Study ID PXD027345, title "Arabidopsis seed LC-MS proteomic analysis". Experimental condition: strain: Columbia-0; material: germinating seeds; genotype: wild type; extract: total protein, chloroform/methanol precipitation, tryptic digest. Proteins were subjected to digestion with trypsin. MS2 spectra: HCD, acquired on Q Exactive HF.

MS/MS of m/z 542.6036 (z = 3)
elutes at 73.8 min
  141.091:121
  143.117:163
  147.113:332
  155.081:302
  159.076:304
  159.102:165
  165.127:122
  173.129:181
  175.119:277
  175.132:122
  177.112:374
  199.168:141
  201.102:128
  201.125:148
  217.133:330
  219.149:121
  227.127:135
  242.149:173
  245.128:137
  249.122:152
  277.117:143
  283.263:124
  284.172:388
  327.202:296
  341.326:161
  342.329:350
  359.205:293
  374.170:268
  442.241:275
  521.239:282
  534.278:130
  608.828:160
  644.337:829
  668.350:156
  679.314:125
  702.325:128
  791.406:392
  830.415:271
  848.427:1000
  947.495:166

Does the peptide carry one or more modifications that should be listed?
No.

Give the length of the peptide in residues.
It has 15 residues.

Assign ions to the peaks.
147.113 y_1+, 284.172 y_2+, 442.241 y_4+, 644.337 y_6+, 791.406 y_7+, 848.427 y_8+, 947.495 y_9+, 159.076 b_2+, 679.314 b_6+, 830.415 y_8-H2O+, 155.081 internal GP, 217.133 internal PF-CO, 245.128 internal PF, 249.122 internal FT, 277.117 internal FE, 374.170 internal PFE, 521.239 internal PFEF

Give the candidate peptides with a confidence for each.
* TGPFEFVGFTTSAHK - 99%

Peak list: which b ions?
b2 and b6.

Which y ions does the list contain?
y1, y2, y4, y6, y7, y8 and y9.

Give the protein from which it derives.
Vicilin-like seed storage protein At2g28490 (At2g28490, Q9SK09), residues 433 to 447; it is shared, with other genes numbering 4.

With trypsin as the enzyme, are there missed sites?
No missed cleavages.